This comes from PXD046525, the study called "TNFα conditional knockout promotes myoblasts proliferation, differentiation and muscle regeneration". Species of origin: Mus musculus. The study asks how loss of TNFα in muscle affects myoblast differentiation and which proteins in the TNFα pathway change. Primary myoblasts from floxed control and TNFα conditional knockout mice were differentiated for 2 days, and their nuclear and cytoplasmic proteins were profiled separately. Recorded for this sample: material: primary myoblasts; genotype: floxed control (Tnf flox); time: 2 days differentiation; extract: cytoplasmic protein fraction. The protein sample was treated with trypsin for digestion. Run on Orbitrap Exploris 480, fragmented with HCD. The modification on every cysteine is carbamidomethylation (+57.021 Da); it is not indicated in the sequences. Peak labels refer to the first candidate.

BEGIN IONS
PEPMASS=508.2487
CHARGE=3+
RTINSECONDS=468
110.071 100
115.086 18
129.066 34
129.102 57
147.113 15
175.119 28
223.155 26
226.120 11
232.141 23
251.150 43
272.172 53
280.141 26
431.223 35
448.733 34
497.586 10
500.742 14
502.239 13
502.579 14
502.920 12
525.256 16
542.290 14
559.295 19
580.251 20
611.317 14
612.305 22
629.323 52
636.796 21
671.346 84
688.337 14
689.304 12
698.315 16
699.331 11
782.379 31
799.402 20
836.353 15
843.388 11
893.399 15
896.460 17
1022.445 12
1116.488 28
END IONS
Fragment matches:
175.119 → y1
232.141 → y2
893.399 → y8
1022.445 → y9
580.251 → y10++
636.796 → y11++
251.150 → b2
223.155 → a2
502.239 → parent-H2O+++
502.579 → parent-NH3+++
110.071 → imm(H)
Likeliest peptide: HLLHESDTDKDGR
Reliability: high
Mods: none
Formula: C62H99N21O24
Theoretical neutral mass: 1521.7172 Da
Source protein: Reticulocalbin-3 (Rcn3, Q8BH97)
Precursor neutral mass: 1521.724 Da
Order not fixed by the main ion series: H1-L2, S6-D11